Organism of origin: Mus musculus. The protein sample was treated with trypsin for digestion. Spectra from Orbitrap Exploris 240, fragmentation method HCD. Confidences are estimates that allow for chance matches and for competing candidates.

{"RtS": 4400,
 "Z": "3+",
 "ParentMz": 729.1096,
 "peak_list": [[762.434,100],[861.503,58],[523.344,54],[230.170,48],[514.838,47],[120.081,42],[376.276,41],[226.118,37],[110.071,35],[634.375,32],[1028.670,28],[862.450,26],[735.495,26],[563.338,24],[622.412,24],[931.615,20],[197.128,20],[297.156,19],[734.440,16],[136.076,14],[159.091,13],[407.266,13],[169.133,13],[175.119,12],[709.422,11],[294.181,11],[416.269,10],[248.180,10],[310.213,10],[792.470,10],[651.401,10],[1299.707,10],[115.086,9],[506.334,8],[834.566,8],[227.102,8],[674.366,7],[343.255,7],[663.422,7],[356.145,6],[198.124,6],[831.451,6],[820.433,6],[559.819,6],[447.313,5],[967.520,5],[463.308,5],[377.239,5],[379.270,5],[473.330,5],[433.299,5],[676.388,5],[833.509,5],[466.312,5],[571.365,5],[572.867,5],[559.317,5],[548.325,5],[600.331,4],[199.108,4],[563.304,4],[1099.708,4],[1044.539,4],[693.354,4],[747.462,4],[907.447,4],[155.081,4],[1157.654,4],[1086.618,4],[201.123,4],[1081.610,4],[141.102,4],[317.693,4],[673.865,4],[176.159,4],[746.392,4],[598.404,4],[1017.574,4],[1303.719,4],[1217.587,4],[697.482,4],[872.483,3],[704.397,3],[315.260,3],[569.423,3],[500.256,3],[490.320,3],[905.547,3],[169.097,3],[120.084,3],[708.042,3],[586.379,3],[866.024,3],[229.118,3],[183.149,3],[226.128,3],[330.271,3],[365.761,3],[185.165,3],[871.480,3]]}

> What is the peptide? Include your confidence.
(tmt)-SVFAQVPQAPPVLVFK(tmt)
Reliability: very high, 99%

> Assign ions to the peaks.
376.28 (y1), 523.34 (y2), 622.41 (y3), 735.50 (y4), 834.57 (y5), 931.62 (y6), 466.31 (y6++), 1028.67 (y7), 514.84 (y7++), 1099.71 (y8), 416.27 (b2), 563.34 (b3), 634.38 (b4), 762.43 (b5), 861.50 (b6), 1086.62 (b8), 1157.65 (b9), 734.44 (a5), 833.51 (a6), 141.10 (int AP-CO), 169.10 (int AP), 169.13 (int VP-CO), 197.13 (int VP), 198.12 (int PQ-CO), 226.12 (int PQ), 294.18 (int PPV), 297.16 (int PQA), 310.21 (int PVL), 407.27 (int PPVL), 506.33 (int PPVLV), 120.08 (imm(F)), 230.17 (cleaved tag)

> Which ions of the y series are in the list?
y1, y2, y3, y4, y5, y6, y7 and y8.

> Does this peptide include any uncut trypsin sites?
No, none.